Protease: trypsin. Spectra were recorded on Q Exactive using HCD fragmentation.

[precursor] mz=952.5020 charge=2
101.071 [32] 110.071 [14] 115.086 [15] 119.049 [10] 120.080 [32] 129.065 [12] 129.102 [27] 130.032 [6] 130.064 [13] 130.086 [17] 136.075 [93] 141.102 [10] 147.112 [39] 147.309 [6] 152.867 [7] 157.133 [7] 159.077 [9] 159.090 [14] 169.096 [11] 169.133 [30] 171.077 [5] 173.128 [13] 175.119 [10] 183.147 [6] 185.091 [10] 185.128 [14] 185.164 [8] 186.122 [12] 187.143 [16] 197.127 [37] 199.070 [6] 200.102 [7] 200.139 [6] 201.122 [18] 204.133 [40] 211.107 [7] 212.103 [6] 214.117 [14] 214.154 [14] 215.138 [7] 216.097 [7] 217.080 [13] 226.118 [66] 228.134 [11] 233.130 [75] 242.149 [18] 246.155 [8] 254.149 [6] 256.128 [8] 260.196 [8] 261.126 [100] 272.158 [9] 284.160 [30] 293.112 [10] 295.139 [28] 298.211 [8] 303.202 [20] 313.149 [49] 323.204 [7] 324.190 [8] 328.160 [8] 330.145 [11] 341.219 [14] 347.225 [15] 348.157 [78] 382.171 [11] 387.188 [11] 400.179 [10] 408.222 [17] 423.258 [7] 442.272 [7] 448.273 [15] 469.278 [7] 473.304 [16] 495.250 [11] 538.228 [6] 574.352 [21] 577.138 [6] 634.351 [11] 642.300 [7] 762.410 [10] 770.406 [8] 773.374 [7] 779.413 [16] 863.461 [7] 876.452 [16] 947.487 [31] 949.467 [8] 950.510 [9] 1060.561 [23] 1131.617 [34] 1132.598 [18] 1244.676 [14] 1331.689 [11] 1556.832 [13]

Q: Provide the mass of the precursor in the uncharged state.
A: M = (m/z − 1.00728) × 2 = 1902.989 Da.

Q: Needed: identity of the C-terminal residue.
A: K, that is, lysine.

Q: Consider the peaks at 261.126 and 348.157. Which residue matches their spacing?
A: That is a gap of 87.031, so it matches serine (S) (residue mass 87.032).

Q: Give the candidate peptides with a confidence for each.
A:
  M(ox)ISPQSIAIAC(cam)AATGLVGK (confidence 99%)

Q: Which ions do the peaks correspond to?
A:
ion	m/z
Imm-Q	101.071
y_1-H2O	129.102
y_1-NH3	130.086
y_1	147.112
y_2-H2O	186.122
b_2-CH4SO	197.127
y_2	204.133
a_2	233.130
SIA-H2O internal	254.149
b_2	261.126
SIA internal	272.158
b_3-CH4SO	284.160
SPQ-H2O internal	295.139
IAI internal	298.211
y_3	303.202
SPQ internal	313.149
b_3-H2O	330.145
b_3	348.157
SPQS internal	400.179
y_5	473.304
y_6	574.352
b_6-H2O	642.300
y_16-NH3^2	770.406
b_7	773.374
y_9	876.452
y_10	947.487
y_11	1060.561
y_12	1131.617
y_13	1244.676
y_16	1556.832

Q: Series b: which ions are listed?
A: b2, b3 and b7.

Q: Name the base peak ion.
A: The ion at m/z 261.126 is b_2, corresponding to the first 2 residues (MI), charge 1+.

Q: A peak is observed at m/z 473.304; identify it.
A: Assignment for m/z 473.304: y_5, i.e. the last 5 residues (GLVGK), charge 1+.